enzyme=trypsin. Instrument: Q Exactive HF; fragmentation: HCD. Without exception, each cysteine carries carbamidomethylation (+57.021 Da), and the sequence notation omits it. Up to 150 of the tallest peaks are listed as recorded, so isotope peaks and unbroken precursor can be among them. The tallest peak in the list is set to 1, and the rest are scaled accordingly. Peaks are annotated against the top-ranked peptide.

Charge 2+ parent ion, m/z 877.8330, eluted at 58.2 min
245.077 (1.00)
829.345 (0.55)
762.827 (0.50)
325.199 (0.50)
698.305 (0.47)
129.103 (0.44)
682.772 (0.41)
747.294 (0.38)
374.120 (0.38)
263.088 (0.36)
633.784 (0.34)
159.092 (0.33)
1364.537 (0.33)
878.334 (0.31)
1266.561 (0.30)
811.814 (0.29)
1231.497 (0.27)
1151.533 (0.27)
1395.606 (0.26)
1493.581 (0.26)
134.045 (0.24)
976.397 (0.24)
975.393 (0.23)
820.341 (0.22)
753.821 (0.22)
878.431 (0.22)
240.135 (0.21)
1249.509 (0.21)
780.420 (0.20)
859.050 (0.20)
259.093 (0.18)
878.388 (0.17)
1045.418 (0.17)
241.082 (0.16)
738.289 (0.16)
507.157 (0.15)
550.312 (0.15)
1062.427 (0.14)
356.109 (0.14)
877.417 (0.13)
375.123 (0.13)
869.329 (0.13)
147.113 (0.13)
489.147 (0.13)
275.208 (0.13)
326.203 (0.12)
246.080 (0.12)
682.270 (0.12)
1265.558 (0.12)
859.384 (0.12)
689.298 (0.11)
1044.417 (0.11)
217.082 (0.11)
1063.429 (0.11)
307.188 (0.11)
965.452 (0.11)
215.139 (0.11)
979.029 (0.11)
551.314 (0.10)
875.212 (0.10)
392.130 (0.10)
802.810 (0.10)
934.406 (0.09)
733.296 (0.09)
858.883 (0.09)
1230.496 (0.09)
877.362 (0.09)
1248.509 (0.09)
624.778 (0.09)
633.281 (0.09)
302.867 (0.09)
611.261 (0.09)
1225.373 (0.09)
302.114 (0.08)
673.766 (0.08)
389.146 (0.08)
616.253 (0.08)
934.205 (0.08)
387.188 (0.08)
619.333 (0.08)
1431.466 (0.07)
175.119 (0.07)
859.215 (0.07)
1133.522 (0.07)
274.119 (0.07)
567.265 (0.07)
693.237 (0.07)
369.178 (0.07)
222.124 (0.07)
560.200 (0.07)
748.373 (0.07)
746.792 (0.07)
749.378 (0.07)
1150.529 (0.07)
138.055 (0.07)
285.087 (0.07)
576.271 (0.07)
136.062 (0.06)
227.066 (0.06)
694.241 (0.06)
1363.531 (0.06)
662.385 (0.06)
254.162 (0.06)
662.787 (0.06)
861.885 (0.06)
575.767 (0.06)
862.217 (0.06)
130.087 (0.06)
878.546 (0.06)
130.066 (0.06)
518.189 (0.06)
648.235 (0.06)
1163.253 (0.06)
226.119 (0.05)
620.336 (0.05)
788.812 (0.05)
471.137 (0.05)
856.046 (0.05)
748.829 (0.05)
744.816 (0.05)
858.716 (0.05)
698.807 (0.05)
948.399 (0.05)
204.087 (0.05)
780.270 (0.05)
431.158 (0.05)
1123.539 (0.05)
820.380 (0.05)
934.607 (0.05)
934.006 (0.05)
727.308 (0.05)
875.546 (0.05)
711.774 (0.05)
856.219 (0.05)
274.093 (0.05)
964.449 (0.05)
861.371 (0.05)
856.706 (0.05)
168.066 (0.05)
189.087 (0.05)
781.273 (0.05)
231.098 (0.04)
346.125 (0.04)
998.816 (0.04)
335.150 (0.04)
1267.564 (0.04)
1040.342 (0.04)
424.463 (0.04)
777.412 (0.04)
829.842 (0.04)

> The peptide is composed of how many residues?
Length: 14 residues.

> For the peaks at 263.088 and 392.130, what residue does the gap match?
The two peaks differ by 129.042; this matches glutamate (E), residue mass 129.043.

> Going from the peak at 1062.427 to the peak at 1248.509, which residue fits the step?
Taking the difference yields 186.082, in agreement with tryptophan (W), residue mass 186.079.

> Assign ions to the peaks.
134.045 y1 +D
263.088 y2 +E
392.130 y3 +E
507.157 y4 +D
693.237 y5 +W
780.270 y6 +S
325.199 b3 +APR
550.312 b5 +PQ
975.393 b8 +S(ph)EE
1062.427 b9 +S
1248.509 b10 +W
1363.531 b11 +D
682.270 b11^2
746.792 b12^2 +E
245.077 y2-H2O
374.120 y3-H2O
489.147 y4-H2O
307.188 b3-H2O
619.333 b6-H3PO4
748.373 b7-H3PO4
964.449 b9-H3PO4
1044.417 b9-H2O
1150.529 b10-H3PO4
1230.496 b10-H2O
575.767 b10-H3PO4^2
1265.558 b11-H3PO4
633.281 b11-H3PO4^2
346.125 int EES
389.146 int SWD
431.158 int WDE
518.189 int ESWD
560.200 int WDEE
159.092 immonium W
246.080 y2-H2O 13C
326.203 b3 13C
375.123 y3-H2O 13C
551.314 b5 13C
576.271 b10-H3PO4^2 13C
620.336 b6-H3PO4 13C
694.241 y5 13C
749.378 b7-H3PO4 13C
781.273 y6 13C
976.397 b8 13C
1063.429 b9 13C

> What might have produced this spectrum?
APRPQS(ph)EESWDEED, probability 0.99